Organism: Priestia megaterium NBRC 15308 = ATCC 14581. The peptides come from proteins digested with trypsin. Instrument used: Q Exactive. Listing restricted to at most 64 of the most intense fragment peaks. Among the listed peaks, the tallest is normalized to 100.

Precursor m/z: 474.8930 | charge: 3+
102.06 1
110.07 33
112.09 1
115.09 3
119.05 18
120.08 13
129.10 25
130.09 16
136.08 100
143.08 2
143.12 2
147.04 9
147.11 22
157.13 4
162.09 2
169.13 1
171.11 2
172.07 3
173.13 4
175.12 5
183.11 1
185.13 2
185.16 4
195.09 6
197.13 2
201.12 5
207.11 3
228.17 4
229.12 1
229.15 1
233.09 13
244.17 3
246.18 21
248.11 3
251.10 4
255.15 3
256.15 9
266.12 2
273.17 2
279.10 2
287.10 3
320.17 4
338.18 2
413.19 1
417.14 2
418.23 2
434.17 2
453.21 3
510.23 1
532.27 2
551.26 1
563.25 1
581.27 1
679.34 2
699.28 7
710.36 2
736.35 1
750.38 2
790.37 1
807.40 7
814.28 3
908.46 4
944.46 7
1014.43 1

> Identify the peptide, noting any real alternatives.
YDSIHGAFNGDVK
How sure: high, 99%

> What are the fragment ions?
147.11: y(1), 246.18: y(2), 418.23: y(4), 532.27: y(5), 679.34: y(6), 750.38: y(7), 807.40: y(8), 944.46: y(9), 279.10: b(2), 129.10: y(1)-H2O, 130.09: y(1)-NH3, 228.17: y(2)-H2O, 229.15: y(2)-NH3, 790.37: y(8)-NH3, 251.10: a(2), 172.07: int(NG), 173.13: int(SI-CO), 183.11: int(SI-H2O), 195.09: int(HG), 201.12: int(SI), 266.12: int(HGA), 287.10: int(NGD), 320.17: int(SIH-H2O), 338.18: int(SIH), 413.19: int(HGAF), 434.17: int(FNGD), 453.21: int(DSIH), 110.07: immonium H, 120.08: immonium F, 136.08: immonium Y

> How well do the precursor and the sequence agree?
m/z calculated: 474.8931. Resulting error: -0.3 ppm.

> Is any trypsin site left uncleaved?
No missed sites.

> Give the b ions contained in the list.
b2.